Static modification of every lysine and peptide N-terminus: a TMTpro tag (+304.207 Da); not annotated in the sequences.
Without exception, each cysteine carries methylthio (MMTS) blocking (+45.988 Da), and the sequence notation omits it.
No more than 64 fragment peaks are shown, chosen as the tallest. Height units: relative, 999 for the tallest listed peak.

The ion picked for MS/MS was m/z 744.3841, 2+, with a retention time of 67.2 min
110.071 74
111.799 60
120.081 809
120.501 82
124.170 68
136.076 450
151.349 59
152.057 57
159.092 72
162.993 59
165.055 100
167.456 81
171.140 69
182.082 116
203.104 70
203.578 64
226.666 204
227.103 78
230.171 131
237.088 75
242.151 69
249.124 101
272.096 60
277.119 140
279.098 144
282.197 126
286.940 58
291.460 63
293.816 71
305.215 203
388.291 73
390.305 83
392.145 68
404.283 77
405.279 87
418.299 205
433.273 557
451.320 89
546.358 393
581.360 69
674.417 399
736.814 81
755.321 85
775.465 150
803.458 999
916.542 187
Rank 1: QLQEIFENY (0.98)
Mods: only the fixed ones
Molecular formula: C62[13C]7H103N13[15N]2O21
Precursor error: -6.2 ppm
Explained intensity: 65%
Cleavages seen: 6 of 8
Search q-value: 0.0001
Measured neutral mass: 1486.754 Da
Specificity: one end was not made by the enzyme
Order taken from the database: F6-N8
Peaks accounted for: 120.081 is imm(F), 136.076 is imm(Y), 182.082 is y1+, 242.151 is LQ internal, 249.124 is FE-CO internal, 277.119 is FE internal, 279.098 is y2-NH3+, 305.215 is intact tag, 405.279 is a1+, 433.273 is b1+, 546.358 is b2+, 674.417 is b3+, 775.465 is a4+, 803.458 is b4+, 916.542 is b5+

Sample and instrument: Origin (species): Homo sapiens. Digestion protease: trypsin. Spectra were recorded on Orbitrap Exploris 480 using HCD fragmentation.